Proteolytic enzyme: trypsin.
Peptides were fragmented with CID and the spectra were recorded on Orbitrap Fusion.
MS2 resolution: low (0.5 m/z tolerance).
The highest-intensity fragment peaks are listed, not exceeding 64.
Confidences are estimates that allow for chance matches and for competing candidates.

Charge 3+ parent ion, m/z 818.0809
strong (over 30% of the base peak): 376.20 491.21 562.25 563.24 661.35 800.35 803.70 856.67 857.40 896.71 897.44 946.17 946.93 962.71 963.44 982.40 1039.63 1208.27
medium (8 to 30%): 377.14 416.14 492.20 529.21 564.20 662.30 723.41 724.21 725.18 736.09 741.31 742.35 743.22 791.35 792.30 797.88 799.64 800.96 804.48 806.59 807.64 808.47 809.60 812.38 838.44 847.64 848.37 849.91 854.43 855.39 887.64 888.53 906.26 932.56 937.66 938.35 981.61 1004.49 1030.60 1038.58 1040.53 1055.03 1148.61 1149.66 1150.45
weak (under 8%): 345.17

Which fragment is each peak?
345.17 is a3; 376.20 is y1; 377.14 is y1 M+1; 491.21 is y2; 492.20 is y2 M+1; 529.21 is b5; 562.25 is y3; 563.24 is y3 M+1; 661.35 is y4; 662.30 is y4 M+1; 741.31 is b7; 800.35 is y12^2; 808.47 is y5; 854.43 is b8; 856.67 is y13^2; 896.71 is b16^2; 946.17 is b17^2; 962.71 is y15^2; 981.61 is b18^2

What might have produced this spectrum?
1) EENGVLVLNDANFDNFVADK(+229.16)	almost certain

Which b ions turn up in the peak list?
b5, b7, b8, b16, b17 and b18.